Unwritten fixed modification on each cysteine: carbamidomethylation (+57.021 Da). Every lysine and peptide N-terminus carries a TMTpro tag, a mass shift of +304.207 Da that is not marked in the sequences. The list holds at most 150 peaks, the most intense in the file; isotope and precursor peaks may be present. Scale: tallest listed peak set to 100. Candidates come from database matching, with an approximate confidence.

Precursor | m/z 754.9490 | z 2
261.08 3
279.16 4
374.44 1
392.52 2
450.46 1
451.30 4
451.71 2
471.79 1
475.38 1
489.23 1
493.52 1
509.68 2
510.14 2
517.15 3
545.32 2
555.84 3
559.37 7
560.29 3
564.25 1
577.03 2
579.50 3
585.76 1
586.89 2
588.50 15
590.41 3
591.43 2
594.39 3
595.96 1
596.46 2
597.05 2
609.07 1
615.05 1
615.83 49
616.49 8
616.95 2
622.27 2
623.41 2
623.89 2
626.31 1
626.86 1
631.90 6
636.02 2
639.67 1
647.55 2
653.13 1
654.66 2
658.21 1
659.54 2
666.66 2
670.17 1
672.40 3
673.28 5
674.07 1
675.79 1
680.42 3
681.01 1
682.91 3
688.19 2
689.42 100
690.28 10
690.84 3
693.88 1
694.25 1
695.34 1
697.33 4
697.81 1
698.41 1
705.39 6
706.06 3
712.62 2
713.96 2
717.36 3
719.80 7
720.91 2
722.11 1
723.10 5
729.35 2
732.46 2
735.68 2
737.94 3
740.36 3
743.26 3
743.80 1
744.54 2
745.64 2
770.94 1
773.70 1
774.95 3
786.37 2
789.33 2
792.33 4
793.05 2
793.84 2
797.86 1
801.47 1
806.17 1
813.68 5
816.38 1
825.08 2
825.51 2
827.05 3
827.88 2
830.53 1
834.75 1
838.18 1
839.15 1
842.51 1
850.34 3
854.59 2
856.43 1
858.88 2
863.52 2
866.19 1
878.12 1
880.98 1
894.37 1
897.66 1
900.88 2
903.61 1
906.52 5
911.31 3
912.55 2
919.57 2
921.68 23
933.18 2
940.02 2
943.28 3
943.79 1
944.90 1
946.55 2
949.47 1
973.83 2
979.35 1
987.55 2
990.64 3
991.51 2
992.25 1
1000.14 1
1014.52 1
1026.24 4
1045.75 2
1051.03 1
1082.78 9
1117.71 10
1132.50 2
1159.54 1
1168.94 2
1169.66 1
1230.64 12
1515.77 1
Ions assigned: 279.16: y2 +FL, 588.50: y5 +PVL, 717.36: y6 +E, 705.39: b4, 792.33: b5 +S, 921.68: b6 +E, 1230.64: b9 +PVL, 786.37: y7-H2O, 990.64: a7, 1117.71: y10 or b8
ID: STVLSEPVLFL (0.80)
Measured neutral mass: 1507.883 Da

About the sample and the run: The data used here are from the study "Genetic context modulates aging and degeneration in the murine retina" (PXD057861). Sample from Mus musculus. Sample conditions: material: retina; mixed conditions: nine mouse strains at 4, 12 and 18 months, both sexes, plus pooled carrier channel. Digestion of the proteins employed trypsin. MS instrument: Orbitrap Eclipse | fragmentation: CID. Fragment masses are of low resolution, good to about 0.5 m/z.